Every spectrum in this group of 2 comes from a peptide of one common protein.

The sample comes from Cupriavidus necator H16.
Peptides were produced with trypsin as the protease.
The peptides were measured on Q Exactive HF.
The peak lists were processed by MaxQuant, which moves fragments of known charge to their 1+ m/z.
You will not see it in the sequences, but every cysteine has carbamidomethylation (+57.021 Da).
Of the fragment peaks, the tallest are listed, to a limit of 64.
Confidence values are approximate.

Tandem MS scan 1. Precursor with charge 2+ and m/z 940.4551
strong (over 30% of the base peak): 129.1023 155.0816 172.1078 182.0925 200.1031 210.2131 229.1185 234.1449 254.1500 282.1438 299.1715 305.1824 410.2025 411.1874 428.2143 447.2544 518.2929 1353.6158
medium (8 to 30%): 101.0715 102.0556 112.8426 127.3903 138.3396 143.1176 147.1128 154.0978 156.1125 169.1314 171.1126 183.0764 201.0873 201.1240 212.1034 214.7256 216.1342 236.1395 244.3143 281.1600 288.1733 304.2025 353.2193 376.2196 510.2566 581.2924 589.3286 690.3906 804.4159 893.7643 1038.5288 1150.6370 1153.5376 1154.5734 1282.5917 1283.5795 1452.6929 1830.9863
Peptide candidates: {"QAVEVAEN[Deamidated]SFNTAAAAASK": "99%"}
Ion assignments:
  101.0715 a1
  102.0556 immonium E
  129.1023 y1-18
  143.1176 AV-28 internal
  147.1128 y1
  171.1126 AV internal
  172.1078 a2
  182.0925 b2-18
  183.0764 b2-17
  200.1031 b2
  201.0873 AE internal
  201.1240 VE-28 internal
  216.1342 y2-18
  229.1185 VE internal
  234.1449 y2
  281.1600 b3-18
  282.1438 b3-17
  299.1715 b3
  305.1824 y3
  376.2196 y4
  410.2025 b4-18
  411.1874 b4-17
  428.2143 b4
  447.2544 y5
  510.2566 b5-17
  518.2929 y6
  581.2924 b6-17
  589.3286 y7
  804.4159 y9
  1038.5288 y11
  1153.5376 y12
  1282.5917 y13
  1353.6158 y14
  1452.6929 y15

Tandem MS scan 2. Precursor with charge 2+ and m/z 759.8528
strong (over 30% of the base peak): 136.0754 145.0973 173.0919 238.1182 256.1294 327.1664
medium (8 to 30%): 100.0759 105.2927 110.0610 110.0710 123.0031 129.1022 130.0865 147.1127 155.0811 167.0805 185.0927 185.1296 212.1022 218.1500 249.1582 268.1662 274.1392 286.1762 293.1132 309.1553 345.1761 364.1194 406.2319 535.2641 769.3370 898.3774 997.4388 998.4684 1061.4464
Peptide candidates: {"ATTALYESM[Oxidation]Q[Deamidated]STAK": "98%"}
Ion assignments:
  129.1022 y1-18
  130.0865 y1-17
  136.0754 immonium Y
  145.0973 a2
  147.1127 y1
  155.0811 b2-18
  173.0919 b2
  185.1296 AL internal
  218.1500 y2
  256.1294 b3-18
  268.1662 TAL-18 internal
  274.1392 b3
  286.1762 TAL internal
  293.1132 YE internal
  327.1664 b4-18
  345.1761 b4
  364.1194 ESM[Oxidation] internal
  406.2319 y4
  535.2641 y5
  769.3370 y7
  898.3774 y8
  1061.4464 y9

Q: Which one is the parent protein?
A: Phasin (phaP2, Q7WXD2).

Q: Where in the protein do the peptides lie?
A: ATTALYESMQSTAK (141-154), QAVEVAENSFNTAAAAASK (155-173).

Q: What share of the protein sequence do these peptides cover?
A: 33 of 188 residues; coverage 18%.